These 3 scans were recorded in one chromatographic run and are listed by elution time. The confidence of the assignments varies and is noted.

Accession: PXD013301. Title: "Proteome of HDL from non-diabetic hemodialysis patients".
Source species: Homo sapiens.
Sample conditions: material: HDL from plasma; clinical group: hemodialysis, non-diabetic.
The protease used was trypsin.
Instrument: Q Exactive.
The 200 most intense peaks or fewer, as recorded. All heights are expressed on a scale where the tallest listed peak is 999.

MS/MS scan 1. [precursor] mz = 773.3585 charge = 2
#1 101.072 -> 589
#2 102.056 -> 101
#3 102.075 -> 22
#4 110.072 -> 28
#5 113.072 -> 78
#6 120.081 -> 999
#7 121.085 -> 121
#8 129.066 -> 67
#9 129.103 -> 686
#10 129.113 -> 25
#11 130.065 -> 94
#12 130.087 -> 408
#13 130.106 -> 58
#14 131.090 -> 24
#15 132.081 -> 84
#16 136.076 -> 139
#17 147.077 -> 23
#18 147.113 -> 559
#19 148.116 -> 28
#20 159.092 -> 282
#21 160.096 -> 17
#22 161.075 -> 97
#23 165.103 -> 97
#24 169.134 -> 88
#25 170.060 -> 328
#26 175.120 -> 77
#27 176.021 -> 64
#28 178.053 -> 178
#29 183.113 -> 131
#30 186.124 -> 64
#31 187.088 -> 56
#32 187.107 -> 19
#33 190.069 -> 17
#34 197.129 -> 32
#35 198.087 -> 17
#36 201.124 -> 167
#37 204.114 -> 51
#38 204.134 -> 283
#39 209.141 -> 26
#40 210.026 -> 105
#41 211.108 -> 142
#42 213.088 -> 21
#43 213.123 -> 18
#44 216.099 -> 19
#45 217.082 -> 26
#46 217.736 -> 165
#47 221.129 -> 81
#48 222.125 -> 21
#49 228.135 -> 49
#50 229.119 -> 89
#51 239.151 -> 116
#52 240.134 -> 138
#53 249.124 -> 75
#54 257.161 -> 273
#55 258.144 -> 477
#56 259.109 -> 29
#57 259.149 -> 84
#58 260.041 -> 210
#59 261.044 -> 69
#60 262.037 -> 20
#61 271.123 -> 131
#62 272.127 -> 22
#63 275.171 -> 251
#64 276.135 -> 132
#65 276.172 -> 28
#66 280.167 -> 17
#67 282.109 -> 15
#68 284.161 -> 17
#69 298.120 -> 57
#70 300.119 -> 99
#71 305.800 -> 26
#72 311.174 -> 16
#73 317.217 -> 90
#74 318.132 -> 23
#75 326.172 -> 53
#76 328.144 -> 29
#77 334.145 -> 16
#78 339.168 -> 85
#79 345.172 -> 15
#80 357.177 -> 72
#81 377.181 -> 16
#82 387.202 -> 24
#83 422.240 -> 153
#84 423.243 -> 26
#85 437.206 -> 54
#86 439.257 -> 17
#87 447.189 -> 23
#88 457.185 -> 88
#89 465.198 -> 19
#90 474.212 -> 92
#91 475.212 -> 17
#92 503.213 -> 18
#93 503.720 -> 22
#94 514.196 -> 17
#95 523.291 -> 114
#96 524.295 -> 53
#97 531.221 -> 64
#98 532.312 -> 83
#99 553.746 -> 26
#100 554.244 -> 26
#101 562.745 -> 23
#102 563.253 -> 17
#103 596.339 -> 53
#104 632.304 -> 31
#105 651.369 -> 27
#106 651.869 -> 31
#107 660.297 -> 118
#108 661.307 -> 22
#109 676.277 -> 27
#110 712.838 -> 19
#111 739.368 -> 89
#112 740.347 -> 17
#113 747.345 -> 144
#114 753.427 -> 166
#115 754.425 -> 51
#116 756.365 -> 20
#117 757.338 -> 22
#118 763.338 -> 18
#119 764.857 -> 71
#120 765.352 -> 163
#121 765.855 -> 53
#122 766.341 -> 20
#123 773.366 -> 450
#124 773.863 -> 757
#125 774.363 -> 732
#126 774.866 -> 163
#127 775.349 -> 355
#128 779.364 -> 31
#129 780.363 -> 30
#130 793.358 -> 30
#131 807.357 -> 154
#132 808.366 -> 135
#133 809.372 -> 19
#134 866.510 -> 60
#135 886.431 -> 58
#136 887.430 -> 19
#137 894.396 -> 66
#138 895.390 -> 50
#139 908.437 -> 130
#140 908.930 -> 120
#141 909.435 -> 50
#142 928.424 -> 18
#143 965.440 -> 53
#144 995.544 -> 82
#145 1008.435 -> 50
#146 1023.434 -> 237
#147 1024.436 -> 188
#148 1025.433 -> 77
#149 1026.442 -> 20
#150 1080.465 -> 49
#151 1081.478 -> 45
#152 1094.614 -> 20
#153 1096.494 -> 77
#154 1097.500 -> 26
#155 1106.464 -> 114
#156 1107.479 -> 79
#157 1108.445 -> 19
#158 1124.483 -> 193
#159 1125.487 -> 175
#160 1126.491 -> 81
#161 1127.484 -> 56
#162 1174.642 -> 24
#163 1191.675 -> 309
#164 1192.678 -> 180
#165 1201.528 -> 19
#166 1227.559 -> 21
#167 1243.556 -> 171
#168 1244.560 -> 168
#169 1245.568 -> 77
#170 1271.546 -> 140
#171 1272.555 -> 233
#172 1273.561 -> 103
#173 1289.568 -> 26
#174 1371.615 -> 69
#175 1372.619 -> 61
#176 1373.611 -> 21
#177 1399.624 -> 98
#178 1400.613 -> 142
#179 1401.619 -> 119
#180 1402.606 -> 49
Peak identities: y1+ = 147.113, y2+ = 275.171, y3+ = 422.240, y4+ = 523.291, y6+ = 739.368, y7+ = 886.431, b3+ = 474.212, b4+ = 660.297, b5+ = 807.357, b6+ = 894.396, b7+ = 1023.434, b8+ = 1124.483, b8++ = 562.745, b9+ = 1271.546, b10+ = 1399.624, y1-H2O+ = 129.103, y1-NH3+ = 130.087, y2-H2O+ = 257.161, y2-NH3+ = 258.144, b2-NH3+ = 271.123, b3-NH3+ = 457.185, b7-H2O++ = 503.213, b8-H2O+ = 1106.464, b8-H2O++ = 553.746, a5+ = 779.364, a8+ = 1096.494, a9+ = 1243.556, a10+ = 1371.615, precursor-NH3++ = 764.857, precursor++ = 773.366, int SET-H2O = 300.119, int SET = 318.132, int TFQ = 377.181, int FSET = 465.198, imm(Q) = 101.072, imm(E) = 102.056, imm(F) = 120.081, imm(R) = 129.113, imm(W) = 159.092, imm(Q) M+1 = 102.075, imm(F) M+1 = 121.085, y1-NH3+ M+1 = 131.090, y1+ M+1 = 148.116, imm(W) M+1 = 160.096, y2-NH3+ M+1 = 259.149, b2-NH3+ M+1 = 272.127, y2+ M+1 = 276.172, y3+ M+1 = 423.243, b3+ M+1 = 475.212, y4+ M+1 = 524.295, b8-H2O++ M+1 = 554.244, precursor++ M+1 = 773.863, precursor++ M+2 = 774.363, precursor++ M+3 = 774.866, a5+ M+1 = 780.363, b5+ M+1 = 808.366, b5+ M+2 = 809.372, y7+ M+1 = 887.430, b7+ M+1 = 1024.436, b7+ M+2 = 1025.433, b7+ M+3 = 1026.442, a8+ M+1 = 1097.500, b8+ M+1 = 1125.487, b8+ M+2 = 1126.491, a9+ M+1 = 1244.560, a9+ M+2 = 1245.568, a10+ M+1 = 1372.619, a10+ M+2 = 1373.611
Candidates:
  MRE[Carbamidomethyl]WFSETFQK, 35%
  [Carbamidomethyl]-MREWFSETFQK, 35%

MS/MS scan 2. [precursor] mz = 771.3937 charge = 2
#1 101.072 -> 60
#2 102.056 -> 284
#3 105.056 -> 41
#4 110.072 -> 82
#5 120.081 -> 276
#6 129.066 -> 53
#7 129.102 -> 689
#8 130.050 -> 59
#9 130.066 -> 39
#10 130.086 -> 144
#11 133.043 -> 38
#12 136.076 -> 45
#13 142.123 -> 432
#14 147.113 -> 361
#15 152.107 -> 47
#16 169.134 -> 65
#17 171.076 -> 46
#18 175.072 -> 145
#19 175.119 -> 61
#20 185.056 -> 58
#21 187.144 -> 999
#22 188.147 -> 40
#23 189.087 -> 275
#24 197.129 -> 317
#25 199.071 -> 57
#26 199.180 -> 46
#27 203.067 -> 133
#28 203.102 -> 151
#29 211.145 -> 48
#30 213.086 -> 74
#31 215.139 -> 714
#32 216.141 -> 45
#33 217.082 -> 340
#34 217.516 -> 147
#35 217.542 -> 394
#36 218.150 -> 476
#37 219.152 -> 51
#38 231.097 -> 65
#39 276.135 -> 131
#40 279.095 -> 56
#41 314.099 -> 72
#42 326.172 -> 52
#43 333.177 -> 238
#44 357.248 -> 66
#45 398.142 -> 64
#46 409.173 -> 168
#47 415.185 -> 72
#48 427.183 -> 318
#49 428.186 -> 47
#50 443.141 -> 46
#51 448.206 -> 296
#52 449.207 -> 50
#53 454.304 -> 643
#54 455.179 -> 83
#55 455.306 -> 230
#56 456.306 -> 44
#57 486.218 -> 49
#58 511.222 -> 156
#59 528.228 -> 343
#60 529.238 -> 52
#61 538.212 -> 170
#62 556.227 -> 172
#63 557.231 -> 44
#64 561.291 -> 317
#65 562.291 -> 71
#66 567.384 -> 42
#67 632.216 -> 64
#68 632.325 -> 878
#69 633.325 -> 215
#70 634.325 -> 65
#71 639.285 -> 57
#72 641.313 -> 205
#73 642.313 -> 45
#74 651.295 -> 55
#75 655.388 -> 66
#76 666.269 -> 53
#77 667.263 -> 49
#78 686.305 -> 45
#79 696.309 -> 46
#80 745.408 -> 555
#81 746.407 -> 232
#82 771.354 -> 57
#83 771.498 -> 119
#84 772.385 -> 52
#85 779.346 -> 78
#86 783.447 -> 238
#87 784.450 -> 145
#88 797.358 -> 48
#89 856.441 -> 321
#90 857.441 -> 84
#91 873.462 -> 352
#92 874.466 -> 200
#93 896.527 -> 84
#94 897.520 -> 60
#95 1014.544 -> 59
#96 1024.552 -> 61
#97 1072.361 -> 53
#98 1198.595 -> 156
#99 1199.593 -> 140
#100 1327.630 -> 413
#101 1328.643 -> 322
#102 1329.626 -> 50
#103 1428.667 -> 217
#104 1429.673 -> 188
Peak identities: y1+ = 147.113, y2+ = 218.150, y3+ = 333.177, y4+ = 448.206, y5+ = 561.291, y6+ = 632.325, y7+ = 745.408, y8+ = 873.462, y11+ = 1198.595, y12+ = 1327.630, y13+ = 1428.667, b2+ = 215.139, b5+ = 556.227, b7+ = 797.358, y1-H2O+ = 129.102, y1-NH3+ = 130.086, y8-NH3+ = 856.441, b2-H2O+ = 197.129, b3-H2O+ = 326.172, b5-H2O+ = 538.212, b6-H2O+ = 651.295, b7-H2O+ = 779.346, a2+ = 187.144, a5+ = 528.228, int TE-CO = 203.102, int TE-H2O = 213.086, int TE = 231.097, int ALDD = 415.185, int TEN[Ammonia-loss]D = 443.141, int EN[Ammonia-loss]DI = 455.179, imm(Q) = 101.072, imm(E) = 102.056, a2+ M+1 = 188.147, b2+ M+1 = 216.141, y2+ M+1 = 219.152, y4+ M+1 = 449.207, b5+ M+1 = 557.231, y5+ M+1 = 562.291, y6+ M+1 = 633.325, y6+ M+2 = 634.325, y7+ M+1 = 746.407, y8-NH3+ M+1 = 857.441, y8+ M+1 = 874.466, y11+ M+1 = 1199.593, y12+ M+1 = 1328.643, y13+ M+1 = 1429.673
Candidates:
  ITEN[Ammonia-loss]DIQIALDDAK, 40%

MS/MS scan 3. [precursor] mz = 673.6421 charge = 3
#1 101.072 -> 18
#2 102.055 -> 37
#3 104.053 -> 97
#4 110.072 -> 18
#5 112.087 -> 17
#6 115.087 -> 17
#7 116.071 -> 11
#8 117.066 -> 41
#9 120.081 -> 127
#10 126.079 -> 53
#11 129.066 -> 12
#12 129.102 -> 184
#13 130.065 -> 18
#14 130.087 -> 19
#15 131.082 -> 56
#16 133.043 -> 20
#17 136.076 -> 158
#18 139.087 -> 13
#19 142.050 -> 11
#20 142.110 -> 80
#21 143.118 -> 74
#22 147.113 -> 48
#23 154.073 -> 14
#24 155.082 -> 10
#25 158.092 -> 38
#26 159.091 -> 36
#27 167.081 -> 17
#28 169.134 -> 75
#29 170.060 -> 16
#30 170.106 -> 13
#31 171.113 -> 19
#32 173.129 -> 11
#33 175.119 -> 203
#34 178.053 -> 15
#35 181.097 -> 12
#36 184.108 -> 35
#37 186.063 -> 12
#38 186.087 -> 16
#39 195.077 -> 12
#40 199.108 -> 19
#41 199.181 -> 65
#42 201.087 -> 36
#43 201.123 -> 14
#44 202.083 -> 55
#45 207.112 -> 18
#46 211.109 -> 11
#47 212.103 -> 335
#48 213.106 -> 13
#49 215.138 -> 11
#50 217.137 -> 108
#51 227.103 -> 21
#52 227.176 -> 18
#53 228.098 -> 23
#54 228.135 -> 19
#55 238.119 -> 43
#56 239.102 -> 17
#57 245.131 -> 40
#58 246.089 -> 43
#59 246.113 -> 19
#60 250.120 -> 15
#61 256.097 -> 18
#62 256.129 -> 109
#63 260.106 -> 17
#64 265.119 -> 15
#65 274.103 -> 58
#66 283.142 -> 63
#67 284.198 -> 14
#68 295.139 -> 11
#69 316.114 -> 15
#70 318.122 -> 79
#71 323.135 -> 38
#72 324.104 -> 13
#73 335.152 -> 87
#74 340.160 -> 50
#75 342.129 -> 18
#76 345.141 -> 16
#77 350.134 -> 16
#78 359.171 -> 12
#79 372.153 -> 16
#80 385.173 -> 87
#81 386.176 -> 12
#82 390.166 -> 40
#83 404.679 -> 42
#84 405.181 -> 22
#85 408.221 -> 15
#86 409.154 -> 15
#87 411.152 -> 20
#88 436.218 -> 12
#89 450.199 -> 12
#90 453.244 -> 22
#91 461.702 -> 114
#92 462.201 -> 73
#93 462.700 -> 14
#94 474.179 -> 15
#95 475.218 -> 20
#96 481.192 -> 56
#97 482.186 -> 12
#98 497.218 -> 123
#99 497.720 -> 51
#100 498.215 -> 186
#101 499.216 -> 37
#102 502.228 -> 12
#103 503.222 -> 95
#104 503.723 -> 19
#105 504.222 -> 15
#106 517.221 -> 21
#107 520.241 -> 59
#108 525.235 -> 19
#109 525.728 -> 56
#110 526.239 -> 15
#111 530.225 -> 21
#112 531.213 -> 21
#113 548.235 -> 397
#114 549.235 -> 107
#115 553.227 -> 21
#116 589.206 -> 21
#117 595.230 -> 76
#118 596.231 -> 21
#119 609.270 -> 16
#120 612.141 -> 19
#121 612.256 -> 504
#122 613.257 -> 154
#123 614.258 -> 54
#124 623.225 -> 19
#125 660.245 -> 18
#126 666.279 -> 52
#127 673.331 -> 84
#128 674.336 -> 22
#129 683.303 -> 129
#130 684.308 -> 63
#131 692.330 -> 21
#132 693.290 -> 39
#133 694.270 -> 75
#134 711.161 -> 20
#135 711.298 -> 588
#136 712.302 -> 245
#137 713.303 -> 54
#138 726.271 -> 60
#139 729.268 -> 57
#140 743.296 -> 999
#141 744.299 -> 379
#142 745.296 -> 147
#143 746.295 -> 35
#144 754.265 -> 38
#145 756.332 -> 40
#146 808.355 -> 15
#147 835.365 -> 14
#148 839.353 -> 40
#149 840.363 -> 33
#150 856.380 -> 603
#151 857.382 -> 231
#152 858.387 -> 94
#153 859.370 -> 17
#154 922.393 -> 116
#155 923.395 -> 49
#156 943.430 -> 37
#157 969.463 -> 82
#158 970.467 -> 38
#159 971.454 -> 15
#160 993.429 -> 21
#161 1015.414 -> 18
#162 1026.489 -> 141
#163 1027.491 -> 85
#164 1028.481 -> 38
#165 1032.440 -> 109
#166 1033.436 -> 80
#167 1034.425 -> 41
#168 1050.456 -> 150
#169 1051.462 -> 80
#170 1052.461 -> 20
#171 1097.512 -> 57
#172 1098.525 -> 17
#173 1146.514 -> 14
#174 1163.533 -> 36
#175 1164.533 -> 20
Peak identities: y1+ = 175.119, y2+ = 335.152, y3+ = 498.215, y4+ = 612.256, y5+ = 743.296, y5++ = 372.153, y6+ = 856.380, y7+ = 969.463, y8+ = 1026.489, y9+ = 1097.512, b2+ = 256.129, b3+ = 385.173, b4+ = 548.235, b5+ = 711.298, b6+ = 808.355, b7+ = 922.393, b8+ = 993.429, b9+ = 1050.456, b10+ = 1163.533, y1-NH3+ = 158.092, y2-NH3+ = 318.122, y4-NH3+ = 595.230, y5-NH3+ = 726.271, y6-NH3+ = 839.353, b2-H2O+ = 238.119, b4-H2O+ = 530.225, b5-H2O+ = 693.290, b9-H2O+ = 1032.440, b10-NH3+ = 1146.514, a1+ = 131.082, a2+ = 228.135, a4+ = 520.241, a5+ = 683.303, int AG-CO = 101.072, int AG = 129.066, int GL-CO = 143.118, int GL = 171.113, int PN-CO = 184.108, int NA = 186.087, int PE-CO = 199.108, int LI-CO = 199.181, int PN = 212.103, int IM-CO = 217.137, int PE = 227.103, int LI = 227.176, int IM = 245.131, int MN = 246.089, int PNA = 283.142, int GLI = 284.198, int YC[Carbamidomethyl] = 324.104, int PNAG = 340.160, int PEY = 390.166, int MNY = 409.154, int PNAGL = 453.244, int PEYY = 553.227, imm(E) = 102.055, imm(M) = 104.053, imm(R-NH3) = 112.087, imm(C(cam)) = 133.043, imm(Y) = 136.076, int PN M+1 = 213.106, b3+ M+1 = 386.176, y3+ M+1 = 499.216, b4+ M+1 = 549.235, y4-NH3+ M+1 = 596.231, y4+ M+1 = 613.257, y4+ M+2 = 614.258, a5+ M+1 = 684.308, b5+ M+1 = 712.302, b5+ M+2 = 713.303, y5+ M+1 = 744.299, y5+ M+2 = 745.296, y5+ M+3 = 746.295, y6-NH3+ M+1 = 840.363, y6+ M+1 = 857.382, y6+ M+2 = 858.387, b7+ M+1 = 923.395, y7+ M+1 = 970.467, y8+ M+1 = 1027.491, b9-H2O+ M+1 = 1033.436, b9+ M+1 = 1051.462, b9+ M+2 = 1052.461, y9+ M+1 = 1098.525, b10+ M+1 = 1164.533
Candidates:
  [Carbamidomethyl]-TPEYYPNAGLIMNYC[Carbamidomethyl]R, 75%